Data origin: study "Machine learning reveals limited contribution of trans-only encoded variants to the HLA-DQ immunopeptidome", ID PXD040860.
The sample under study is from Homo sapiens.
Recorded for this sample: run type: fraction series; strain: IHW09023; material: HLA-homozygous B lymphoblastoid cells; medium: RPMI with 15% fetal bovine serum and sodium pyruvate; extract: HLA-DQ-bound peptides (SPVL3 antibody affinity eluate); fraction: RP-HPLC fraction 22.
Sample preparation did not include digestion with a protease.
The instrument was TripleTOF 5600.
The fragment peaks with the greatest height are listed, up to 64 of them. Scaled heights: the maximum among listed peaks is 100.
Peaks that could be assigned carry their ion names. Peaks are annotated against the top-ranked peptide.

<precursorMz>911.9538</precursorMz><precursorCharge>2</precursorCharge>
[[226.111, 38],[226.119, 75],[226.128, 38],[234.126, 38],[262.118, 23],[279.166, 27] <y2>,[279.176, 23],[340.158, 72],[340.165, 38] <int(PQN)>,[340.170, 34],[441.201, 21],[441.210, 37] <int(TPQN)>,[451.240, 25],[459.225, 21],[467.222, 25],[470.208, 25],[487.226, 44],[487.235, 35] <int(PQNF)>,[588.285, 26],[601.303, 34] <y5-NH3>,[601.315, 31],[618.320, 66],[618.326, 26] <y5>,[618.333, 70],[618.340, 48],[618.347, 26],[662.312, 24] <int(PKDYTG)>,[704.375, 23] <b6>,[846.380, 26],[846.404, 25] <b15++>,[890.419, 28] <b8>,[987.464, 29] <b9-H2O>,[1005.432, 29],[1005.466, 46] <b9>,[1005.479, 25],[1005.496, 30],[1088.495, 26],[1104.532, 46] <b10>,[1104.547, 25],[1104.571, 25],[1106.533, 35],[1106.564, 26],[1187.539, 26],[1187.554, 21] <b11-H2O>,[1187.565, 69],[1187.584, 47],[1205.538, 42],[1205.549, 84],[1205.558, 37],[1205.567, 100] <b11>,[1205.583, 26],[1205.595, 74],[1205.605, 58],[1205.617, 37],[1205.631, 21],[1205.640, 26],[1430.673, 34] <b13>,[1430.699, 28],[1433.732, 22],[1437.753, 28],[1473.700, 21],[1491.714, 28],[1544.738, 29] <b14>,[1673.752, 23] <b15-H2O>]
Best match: VPKDYTGEDVTPQNFL
Probability correct: 99%
PTMs: none
Calculated monoisotopic mass: 1821.8785 Da
Error: +8.0 ppm
Protein: Legumain (LGMN, Q99538)
Taxon: Homo sapiens
Measured neutral mass: 1821.893 Da
Order not shown by the fragments: V1-T6, G7-E8, P12-Q13